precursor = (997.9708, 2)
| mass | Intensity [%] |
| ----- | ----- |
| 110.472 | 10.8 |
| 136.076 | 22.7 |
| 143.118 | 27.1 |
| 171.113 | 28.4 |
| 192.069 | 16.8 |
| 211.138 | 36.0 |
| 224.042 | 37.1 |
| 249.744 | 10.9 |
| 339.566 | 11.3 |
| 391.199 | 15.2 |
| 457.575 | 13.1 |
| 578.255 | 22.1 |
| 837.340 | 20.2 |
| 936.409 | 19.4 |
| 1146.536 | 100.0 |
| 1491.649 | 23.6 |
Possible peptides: {"GILGYSEEPLVSGDYN(-nh3)GNK": "unlikely", "GILGYSEEPLVSGDYNGN(-nh3)K": "unlikely"}
Annotated peaks, taking the likeliest candidate:
ion	m/z
immonium Y	136.076
a2+	143.118
b2+	171.113
y5+	578.255
y8+	837.340
y9+	936.409
y11+	1146.536
y14+	1491.649

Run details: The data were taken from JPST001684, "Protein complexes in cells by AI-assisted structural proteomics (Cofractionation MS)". The sample was sourced from Bacillus subtilis subsp. subtilis str. 168. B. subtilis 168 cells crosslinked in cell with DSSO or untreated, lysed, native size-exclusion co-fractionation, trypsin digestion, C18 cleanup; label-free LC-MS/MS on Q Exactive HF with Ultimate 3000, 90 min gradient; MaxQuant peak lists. Conditions of this sample: strain: 168. Proteins were proteolysed with trypsin.